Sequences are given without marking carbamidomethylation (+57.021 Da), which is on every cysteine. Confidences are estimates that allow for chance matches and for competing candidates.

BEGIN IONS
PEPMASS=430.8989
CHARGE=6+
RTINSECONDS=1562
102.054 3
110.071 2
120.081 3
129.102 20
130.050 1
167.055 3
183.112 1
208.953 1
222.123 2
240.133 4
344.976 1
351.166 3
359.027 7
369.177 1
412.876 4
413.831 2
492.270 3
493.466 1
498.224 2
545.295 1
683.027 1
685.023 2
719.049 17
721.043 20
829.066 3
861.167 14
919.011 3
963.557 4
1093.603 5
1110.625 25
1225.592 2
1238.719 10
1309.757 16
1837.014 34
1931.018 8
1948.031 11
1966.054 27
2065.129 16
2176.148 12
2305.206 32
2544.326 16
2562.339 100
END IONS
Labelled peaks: y9 (963.557); y10 (1110.625); y11 (1238.719); y12 (1309.757); y16 (1837.014); y16++ (919.011); y17 (1966.054); y18 (2065.129); y10-NH3 (1093.603); y17-H2O (1948.031); y19-H2O (2176.148); y20-H2O (2305.206); b2-H2O (240.133); b3-H2O (369.177); a1 (102.054); immonium H (110.071); immonium F (120.081)
Top hit: EKEEVEFRSHAKFAGPRPRGPR
Posterior probability: 0.90
Modifications: none; Elemental formula: C113H178N38O32; Calculated monoisotopic mass: 2579.3469 Da; Mass error: +1.1 ppm; Matched intensity: 47%; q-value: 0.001; From protein: Gastric inhibitory polypeptide (Gip, P48756); Protein's organism: Mus musculus; Neutral mass: 2579.350 Da

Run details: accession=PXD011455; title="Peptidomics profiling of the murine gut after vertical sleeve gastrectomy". Organism(s): Mus musculus. Experimental condition: extract: 80% acetonitrile supernatant, HLB solid phase extraction, reduced and alkylated peptides. A protease was not used on the sample before the peptides were measured. Note that the instrument was Q Exactive.